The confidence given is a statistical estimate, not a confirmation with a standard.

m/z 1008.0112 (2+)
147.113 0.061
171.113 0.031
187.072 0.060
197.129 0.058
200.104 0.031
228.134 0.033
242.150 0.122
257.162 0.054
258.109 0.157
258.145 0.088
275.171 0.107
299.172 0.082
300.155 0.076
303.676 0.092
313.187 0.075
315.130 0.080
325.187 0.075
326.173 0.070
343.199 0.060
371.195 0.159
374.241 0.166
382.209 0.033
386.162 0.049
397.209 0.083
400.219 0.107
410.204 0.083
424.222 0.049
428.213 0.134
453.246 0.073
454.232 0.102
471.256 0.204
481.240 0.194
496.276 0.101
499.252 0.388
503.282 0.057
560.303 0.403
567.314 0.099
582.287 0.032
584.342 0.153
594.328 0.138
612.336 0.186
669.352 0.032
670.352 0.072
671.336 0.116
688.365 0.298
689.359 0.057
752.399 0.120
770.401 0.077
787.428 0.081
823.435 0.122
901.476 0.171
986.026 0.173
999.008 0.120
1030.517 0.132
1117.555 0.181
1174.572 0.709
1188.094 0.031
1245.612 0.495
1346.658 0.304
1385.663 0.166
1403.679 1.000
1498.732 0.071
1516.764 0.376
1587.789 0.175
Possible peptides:
1. GALGEALGTAGSENVQGEVQK (99%)
Modifications: none | Formula: C83H139N25O33 | Theoretical neutral mass: 2013.9967 Da | Share of listed intensity explained: 86% | Cleavages seen: 18 of 20 | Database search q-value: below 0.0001 | Neutral mass: 2014.008 Da
Ion assignments: 147.113 is y1, 275.171 is y2, 374.241 is y3, 503.282 is y4, 560.303 is y5, 688.365 is y6, 787.428 is y7, 901.476 is y8, 1030.517 is y9, 1117.555 is y10, 1174.572 is y11, 1245.612 is y12, 1346.658 is y13, 1403.679 is y14, 1516.764 is y15, 1587.789 is y16, 242.150 is b3, 299.172 is b4, 428.213 is b5, 499.252 is b6, 612.336 is b7, 669.352 is b8, 770.401 is b9, 257.162 is y2-H2O, 258.145 is y2-NH3, 670.352 is y6-H2O, 671.336 is y6-NH3, 1385.663 is y14-H2O, 410.204 is b5-H2O, 481.240 is b6-H2O, 594.328 is b7-H2O, 752.399 is b9-H2O, 823.435 is b10-H2O, 400.219 is a5, 471.256 is a6, 584.342 is a7, 999.008 is p-H2O^2, 171.113 is internal-LG, 187.072 is internal-GE, 228.134 is internal-VQ, 258.109 is internal-GEA, 300.155 is internal-LGE, 315.130 is internal-QGE, 343.199 is internal-ALGT, 371.195 is internal-ALGE

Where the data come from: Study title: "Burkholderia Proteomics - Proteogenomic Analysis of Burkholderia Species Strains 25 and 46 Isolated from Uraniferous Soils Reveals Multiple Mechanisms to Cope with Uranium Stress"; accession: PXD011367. The sample comes from Burkholderia sp. H5.7(2011). The proteins had been digested by trypsin. Acquisition instrument: Q Exactive.